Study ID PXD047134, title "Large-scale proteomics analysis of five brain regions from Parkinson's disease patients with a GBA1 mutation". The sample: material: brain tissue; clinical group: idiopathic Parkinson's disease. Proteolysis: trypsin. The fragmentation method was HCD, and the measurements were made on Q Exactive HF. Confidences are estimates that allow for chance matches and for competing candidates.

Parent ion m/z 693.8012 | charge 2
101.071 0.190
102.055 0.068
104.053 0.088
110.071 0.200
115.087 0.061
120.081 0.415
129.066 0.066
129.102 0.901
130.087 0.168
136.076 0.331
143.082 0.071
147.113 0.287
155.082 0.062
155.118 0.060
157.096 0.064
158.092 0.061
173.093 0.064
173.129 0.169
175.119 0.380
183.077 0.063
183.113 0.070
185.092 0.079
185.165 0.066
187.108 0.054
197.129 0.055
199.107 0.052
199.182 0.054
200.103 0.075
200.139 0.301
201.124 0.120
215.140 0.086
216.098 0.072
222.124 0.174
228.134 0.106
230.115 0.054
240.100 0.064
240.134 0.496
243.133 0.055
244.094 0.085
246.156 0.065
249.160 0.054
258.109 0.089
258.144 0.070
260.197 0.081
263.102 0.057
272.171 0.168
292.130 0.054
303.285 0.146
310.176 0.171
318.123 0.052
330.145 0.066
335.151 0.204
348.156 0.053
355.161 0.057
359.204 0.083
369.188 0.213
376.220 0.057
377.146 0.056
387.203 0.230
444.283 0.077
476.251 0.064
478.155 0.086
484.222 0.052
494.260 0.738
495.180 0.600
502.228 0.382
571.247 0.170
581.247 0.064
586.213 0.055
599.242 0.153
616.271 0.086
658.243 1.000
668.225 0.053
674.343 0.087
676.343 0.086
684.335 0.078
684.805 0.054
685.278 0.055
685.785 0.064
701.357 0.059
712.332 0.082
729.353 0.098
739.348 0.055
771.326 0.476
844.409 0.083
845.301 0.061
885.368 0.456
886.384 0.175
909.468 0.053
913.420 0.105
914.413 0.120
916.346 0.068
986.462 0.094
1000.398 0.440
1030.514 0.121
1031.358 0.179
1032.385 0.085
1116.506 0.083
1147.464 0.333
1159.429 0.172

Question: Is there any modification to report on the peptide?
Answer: Yes. Mods: cyclisation to pyroglutamate on the N-terminus, carbamidomethylation on C8 and carbamidomethylation on C9.

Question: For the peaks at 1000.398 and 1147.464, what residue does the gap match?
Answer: Peak-to-peak difference 147.066; matches phenylalanine (F), residue mass 147.068.

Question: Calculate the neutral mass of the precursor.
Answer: 1385.588 Da = 2 × (m/z − 1.00728).

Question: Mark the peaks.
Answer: 101.071 imm. Q, 120.081 imm. F, 136.076 imm. Y, 158.092 y1-NH3, 175.119 y1, 200.139 internal-NL-CO, 222.124 b2-H2O, 228.134 internal-NL, 240.134 b2, 263.102 internal-FD, 318.123 y2-NH3, 335.151 y2, 359.204 a3, 369.188 b3-H2O, 377.146 internal-FDN, 387.203 b3, 478.155 y3-NH3, 484.222 b4-H2O, 495.180 y3, 502.228 b4, 599.242 b5-NH3, 616.271 b5, 658.243 y4, 701.357 a6, 712.332 b6-NH3, 729.353 b6, 771.326 y5, 885.368 y6, 1000.398 y7, 1147.464 y8

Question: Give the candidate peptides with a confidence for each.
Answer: [Gln->pyro-Glu]-QKFDNLYC[Carbamidomethyl]C[Carbamidomethyl]R
P(correct): 0.99

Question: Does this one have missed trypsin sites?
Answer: Yes, 1: after K2.